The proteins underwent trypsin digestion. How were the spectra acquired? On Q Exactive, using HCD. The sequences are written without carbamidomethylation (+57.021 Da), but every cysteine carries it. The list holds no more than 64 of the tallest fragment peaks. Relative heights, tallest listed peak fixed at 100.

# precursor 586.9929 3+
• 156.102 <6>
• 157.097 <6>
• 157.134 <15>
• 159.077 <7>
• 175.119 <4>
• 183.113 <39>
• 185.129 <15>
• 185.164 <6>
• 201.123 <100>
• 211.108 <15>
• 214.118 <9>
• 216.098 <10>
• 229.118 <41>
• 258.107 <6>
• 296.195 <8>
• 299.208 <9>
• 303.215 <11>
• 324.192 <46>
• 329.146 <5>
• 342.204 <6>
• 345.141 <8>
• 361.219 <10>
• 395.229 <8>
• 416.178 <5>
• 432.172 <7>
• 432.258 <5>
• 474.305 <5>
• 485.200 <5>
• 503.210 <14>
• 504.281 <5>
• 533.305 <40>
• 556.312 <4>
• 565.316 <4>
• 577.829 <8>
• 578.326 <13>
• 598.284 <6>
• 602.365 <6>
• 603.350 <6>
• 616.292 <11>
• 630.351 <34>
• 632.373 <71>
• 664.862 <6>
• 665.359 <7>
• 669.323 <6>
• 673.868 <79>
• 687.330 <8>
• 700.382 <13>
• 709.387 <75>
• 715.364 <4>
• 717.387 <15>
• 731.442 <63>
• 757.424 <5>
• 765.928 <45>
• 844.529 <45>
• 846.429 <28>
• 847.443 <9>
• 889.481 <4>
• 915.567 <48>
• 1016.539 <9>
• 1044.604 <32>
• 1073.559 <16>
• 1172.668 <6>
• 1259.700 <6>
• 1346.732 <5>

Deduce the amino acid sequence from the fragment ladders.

At charge 3+, a precursor m/z of 586.9929 gives a neutral mass of 1757.957 Da.

Reading from the C-terminal end, the y series starts at water plus a proton (19.018):
y2 303.215: +284.197 = a gap that could be K + R
y3 432.258: +129.043 = E
y4 533.305: +101.047 = T
y5 632.373: +99.068 = V
y6 731.442: +99.069 = V
y7 844.529: +113.087 = L/I
y8 915.567: +71.038 = A
y9 1044.604: +129.037 = E
y10 1172.668: +128.064 = Q
y11 1259.700: +87.032 = S
y12 1346.732: +87.032 = S
What is left from the last y ion to MH+: 412.23 = a gap, left open

For the b series, read from the N-terminus and start from a proton (1.007):
b2 229.118: +228.111 = a gap that could be D + L/I, or E + V, or M + P
b3 342.204: +113.086 = L/I
b(n) 715.364: +373.160 = a gap, left open

From b 342.204, y 1346.732 and the neutral mass: 71.04 = A

So far the sequence reads <228.111>LASSQEALVVTE<284.197>, with masses in place of the unread parts. Leu and Ile weigh the same, so both are written L.

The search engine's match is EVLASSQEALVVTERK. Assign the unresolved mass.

Gap 228.111 -> EV (228.111)
Gap 284.197 -> RK (284.196)
Peptide mass: 1757.952 Da (calculated).

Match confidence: high, 99%
Fragment matches: y_2 (303.215), y_3 (432.258), y_4 (533.305), y_5 (632.373), y_6 (731.442), y_7 (844.529), y_8 (915.567), y_9 (1044.604), y_10 (1172.668), y_11 (1259.700), y_11 2+ (630.351), y_12 (1346.732), y_12 2+ (673.868), y_13 2+ (709.387), y_14 2+ (765.928), b_2 (229.118), b_3 (342.204), b_7 (715.364), y_10-H2O 2+ (577.829), y_10-NH3 2+ (578.326), y_12-H2O 2+ (664.862), y_12-NH3 2+ (665.359), y_13-H2O 2+ (700.382), b_2-H2O (211.108), b_3-H2O (324.192), b_4-H2O (395.229), a_2 (201.123), internal LA-CO (157.134), internal AS (159.077), internal LA (185.129), internal SQ (216.098), internal QE (258.107), internal QEA (329.146), internal SQE (345.141), internal SQEA (416.178), internal SSQE (432.172)
Probably co-isolated: VGGLEDQLSVR (2+), giving b_2 (157.097), y_1 (175.119), b_3 (214.118), y_3 (361.219), y_4 (474.305), y_5 (602.365), y_6 (717.387), y_7 (846.429), y_9 (1016.539), y_10 (1073.559)